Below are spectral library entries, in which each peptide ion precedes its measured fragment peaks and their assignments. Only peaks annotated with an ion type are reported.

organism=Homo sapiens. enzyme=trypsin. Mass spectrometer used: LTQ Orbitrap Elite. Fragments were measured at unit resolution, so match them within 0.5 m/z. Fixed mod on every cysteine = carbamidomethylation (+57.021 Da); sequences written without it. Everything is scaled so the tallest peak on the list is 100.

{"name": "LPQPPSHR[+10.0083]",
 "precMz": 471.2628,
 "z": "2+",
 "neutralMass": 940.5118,
 "peaks": {"183.2": [2, "a2"],"185.1": [4, "y1"],"339.2": [4, "b3"],"414.9": [39, "y7^2+"],"462.1": [100, "parent-H2O^2+"],"603.4": [29, "y5"],"604.4": [12, "y5 13C"],"620.3": [3, "b6"],"731.4": [5, "y6"],"740.4": [3, "b7-NH3"],"757.6": [4, "b7"],"758.5": [3, "b7 13C"]}}
Conf.: probable, 95%

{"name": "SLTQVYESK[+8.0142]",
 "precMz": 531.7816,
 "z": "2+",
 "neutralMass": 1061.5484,
 "peaks": {"173.0": [3, "a2"],"201.0": [3, "b2"],"242.1": [3, "y2"],"431.6": [10, "y7^2+"],"522.8": [100, "parent-H2O^2+"],"633.4": [5, "y5"],"692.2": [2, "b6"],"761.3": [3, "y6"],"821.2": [7, "b7"],"862.3": [14, "y7"],"863.5": [5, "y7 13C"]}}
Conf.: probable, 95%

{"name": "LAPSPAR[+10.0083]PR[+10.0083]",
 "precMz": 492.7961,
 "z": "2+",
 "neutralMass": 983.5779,
 "peaks": {"157.1": [2, "a2"],"308.6": [8, "y5^2+"],"391.8": [22, "y7-H2O^2+ or b8-H2O^2+"],"400.9": [100, "y7^2+ or b8^2+"],"483.7": [60, "parent-H2O^2+"],"598.4": [9, "y5-H2O"],"616.5": [9, "y5"]}}
Conf.: probable, 95%